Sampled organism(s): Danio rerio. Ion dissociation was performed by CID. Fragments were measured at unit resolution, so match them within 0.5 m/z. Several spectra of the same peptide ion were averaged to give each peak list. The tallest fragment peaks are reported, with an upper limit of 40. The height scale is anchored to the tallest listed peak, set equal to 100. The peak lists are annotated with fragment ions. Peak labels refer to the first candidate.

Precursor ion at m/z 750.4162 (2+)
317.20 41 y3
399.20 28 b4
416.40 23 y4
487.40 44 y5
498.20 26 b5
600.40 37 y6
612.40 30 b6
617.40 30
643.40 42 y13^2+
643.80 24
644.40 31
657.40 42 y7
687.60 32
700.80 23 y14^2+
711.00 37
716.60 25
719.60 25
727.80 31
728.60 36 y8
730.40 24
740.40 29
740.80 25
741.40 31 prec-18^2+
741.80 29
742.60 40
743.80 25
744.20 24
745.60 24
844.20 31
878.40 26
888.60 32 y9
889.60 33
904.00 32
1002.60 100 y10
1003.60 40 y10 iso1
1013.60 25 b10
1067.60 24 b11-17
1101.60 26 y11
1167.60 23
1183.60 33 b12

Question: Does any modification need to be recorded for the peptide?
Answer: Yes. Modification list: carbamidomethylation on C7.

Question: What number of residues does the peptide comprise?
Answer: Residues: 15.

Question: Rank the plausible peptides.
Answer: VDLAVNC[Carbamidomethyl]AGIAVAVK - 0.99